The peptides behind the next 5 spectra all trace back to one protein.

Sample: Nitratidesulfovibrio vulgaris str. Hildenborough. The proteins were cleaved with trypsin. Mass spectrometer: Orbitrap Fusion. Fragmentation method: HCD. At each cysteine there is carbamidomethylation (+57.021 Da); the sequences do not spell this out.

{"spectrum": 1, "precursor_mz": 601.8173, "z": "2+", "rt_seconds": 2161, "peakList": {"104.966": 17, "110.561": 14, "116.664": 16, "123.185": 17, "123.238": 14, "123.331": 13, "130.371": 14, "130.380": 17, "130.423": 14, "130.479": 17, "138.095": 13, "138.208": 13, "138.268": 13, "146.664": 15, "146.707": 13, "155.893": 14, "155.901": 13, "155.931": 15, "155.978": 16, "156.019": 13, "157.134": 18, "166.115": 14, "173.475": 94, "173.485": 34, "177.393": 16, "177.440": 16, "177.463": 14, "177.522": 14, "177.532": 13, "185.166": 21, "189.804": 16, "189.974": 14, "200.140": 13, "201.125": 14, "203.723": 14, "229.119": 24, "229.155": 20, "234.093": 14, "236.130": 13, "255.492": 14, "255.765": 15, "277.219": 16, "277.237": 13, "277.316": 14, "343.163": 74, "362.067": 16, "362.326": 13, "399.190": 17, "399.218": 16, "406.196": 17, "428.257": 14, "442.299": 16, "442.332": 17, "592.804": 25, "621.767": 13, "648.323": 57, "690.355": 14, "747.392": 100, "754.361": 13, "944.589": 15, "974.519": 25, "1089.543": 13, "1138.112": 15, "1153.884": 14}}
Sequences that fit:
1. IDNIVIEGSDK | firm, 99%
Fragment ions:
747.392 y7
343.163 b3
648.323 y6
974.519 y9
229.119 b2
406.196 y4
201.125 a2
1089.543 y10

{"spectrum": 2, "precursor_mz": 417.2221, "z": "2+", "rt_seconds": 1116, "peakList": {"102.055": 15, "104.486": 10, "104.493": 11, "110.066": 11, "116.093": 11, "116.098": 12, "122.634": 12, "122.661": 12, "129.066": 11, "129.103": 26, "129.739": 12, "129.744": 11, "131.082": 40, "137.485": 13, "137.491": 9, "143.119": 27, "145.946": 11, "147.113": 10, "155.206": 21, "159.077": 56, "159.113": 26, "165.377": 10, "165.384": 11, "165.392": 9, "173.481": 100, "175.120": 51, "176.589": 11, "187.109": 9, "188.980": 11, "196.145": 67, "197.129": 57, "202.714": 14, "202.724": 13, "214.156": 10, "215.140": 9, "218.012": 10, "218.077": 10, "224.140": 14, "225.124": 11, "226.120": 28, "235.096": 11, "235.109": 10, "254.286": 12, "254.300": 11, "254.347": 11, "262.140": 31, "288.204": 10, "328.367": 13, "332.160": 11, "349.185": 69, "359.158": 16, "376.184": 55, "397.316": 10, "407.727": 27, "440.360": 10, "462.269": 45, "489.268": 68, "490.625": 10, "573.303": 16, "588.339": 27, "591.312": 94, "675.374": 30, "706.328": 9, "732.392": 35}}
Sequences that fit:
1. TGSVLNDK | firm, 99%
Fragment ions:
489.268 y4
159.077 b2
376.184 y3
131.082 a2
732.392 y7
262.140 y2
675.374 y6
588.339 y5
129.103 y1-H2O
359.158 y3-NH3
147.113 y1

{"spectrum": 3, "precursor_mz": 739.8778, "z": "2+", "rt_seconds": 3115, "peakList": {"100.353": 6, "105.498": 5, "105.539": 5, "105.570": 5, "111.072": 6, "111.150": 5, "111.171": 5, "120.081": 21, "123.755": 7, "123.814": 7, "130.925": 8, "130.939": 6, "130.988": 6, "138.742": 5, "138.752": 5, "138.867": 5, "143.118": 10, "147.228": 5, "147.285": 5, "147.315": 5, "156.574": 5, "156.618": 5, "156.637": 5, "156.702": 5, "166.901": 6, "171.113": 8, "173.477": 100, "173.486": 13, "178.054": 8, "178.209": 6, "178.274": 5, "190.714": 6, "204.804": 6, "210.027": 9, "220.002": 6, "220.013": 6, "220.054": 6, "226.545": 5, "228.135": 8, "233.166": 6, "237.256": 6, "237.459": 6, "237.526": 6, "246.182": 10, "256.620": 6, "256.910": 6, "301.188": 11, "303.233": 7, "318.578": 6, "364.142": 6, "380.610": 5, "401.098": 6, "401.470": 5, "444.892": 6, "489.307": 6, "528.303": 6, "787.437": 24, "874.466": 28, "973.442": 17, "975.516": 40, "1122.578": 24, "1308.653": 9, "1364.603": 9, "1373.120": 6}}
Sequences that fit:
1. VAGEFTSGNAIADVK | firm, 99%
Fragment ions:
975.516 y10
874.466 y9
1122.578 y11
787.437 y8
120.081 imm F
246.182 y2
143.118 a2
1308.653 y13
228.135 b3
171.113 b2
528.303 y5-NH3

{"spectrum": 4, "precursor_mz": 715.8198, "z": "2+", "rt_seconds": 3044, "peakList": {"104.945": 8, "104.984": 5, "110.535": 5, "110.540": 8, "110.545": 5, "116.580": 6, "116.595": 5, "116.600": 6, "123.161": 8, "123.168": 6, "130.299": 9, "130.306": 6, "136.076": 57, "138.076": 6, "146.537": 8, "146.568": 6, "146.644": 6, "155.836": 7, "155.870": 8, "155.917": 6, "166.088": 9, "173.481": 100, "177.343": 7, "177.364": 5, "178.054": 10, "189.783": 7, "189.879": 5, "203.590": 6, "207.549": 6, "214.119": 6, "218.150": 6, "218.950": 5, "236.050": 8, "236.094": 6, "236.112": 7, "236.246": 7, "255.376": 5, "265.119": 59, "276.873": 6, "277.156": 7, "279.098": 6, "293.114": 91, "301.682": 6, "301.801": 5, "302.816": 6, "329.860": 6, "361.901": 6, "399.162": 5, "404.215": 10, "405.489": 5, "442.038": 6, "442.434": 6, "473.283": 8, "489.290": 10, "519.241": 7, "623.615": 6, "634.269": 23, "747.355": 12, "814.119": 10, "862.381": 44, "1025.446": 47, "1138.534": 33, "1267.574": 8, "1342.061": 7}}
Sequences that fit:
1. YELYDIDDDAAK | firm, 99%
Fragment ions:
293.114 b2
265.119 a2
136.076 imm Y
1025.446 y9
862.381 y8
1138.534 y10
634.269 y6
747.355 y7
404.215 y4
1267.574 y11
277.156 internal LY
519.241 y5
218.150 y2
279.098 internal YD

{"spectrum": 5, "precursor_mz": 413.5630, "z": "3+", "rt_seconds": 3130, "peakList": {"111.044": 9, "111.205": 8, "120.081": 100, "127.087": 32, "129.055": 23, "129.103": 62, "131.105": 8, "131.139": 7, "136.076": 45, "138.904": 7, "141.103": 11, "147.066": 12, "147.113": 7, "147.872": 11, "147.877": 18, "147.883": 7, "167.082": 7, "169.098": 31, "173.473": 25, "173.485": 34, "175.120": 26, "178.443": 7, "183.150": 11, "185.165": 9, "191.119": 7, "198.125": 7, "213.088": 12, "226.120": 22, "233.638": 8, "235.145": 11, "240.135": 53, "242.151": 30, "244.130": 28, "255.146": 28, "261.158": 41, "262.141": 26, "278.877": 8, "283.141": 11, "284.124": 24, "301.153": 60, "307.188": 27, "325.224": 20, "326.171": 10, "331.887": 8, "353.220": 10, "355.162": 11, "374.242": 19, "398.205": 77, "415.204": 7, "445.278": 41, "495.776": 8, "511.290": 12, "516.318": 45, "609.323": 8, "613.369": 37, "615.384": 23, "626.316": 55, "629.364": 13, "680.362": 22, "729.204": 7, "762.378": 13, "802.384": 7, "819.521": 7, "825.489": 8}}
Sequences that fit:
1. KGDPIDPAAINK | firm, 99%
Fragment ions:
398.205 b4
129.103 y1-H2O
301.153 b3
626.316 b6
240.135 internal PAA
516.318 y5
261.158 y2
445.278 y4
613.369 y6
169.098 b2-NH3
244.130 y2-NH3
307.188 y6 2+
284.124 b3-NH3
374.242 y3
511.290 b5
355.162 internal DPAA
283.141 b3-H2O
353.220 internal PAAI
326.171 internal DPI
147.113 y1

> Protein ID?
Outer membrane protein assembly factor BamA (bamA, Q729H8).

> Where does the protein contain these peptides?
VAGEFTSGNAIADVK (51-65), KGDPIDPAAINK (85-96), IDNIVIEGSDK (133-143), TGSVLNDK (157-164), YELYDIDDDAAK (567-578).

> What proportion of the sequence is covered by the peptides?
The coverage comes to 58 of 791 residues, or 7%.